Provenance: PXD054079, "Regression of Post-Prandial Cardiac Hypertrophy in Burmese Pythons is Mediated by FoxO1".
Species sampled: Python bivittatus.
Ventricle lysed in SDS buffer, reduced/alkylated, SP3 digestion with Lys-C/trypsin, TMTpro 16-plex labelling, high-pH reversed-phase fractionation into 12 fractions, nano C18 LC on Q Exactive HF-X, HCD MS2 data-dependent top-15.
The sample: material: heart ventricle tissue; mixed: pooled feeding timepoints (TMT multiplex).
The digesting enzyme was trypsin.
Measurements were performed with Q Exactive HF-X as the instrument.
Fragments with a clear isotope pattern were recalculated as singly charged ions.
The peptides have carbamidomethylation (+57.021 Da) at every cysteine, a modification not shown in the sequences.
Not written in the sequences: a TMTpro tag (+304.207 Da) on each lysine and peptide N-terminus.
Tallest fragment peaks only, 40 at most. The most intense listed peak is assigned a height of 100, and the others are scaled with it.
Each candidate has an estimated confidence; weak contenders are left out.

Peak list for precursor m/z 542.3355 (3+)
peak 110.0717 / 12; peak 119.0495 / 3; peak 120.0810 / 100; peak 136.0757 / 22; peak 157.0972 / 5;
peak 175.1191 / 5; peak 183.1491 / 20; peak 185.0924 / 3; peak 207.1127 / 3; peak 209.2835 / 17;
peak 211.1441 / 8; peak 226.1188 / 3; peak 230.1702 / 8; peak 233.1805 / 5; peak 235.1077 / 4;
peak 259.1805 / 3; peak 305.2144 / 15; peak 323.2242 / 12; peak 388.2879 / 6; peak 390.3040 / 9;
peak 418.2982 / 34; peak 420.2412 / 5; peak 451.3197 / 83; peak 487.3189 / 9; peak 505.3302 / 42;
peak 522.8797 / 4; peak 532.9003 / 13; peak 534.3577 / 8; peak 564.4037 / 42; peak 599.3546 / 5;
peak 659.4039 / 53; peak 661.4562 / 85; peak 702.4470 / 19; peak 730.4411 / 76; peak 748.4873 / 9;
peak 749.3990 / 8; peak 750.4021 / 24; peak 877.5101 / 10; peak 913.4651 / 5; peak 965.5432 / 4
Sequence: ISPGAFSPLK (99%)
Modified residues: only the fixed ones
Monoisotopic mass: 1623.9845 Da
From protein: Decorin (DCN, A0A9F2R0L6)
Species: Python bivittatus
Measured neutral mass: 1623.985 Da
Fragment annotation: 120.08: immonium F, 157.10: int(SP-CO), 183.15: int(PL-CO), 185.09: int(SP), 207.11: int(FS-CO), 211.14: int(PL), 226.12: int(PGA), 235.11: int(FS), 305.21: cleaved tag, 390.30: a1, 418.30: b1, 451.32: y1, 487.32: b2-H2O, 505.33: b2, 564.40: y2, 659.40: b4, 661.46: y3, 702.45: a5, 730.44: b5, 748.49: y4, 877.51: b6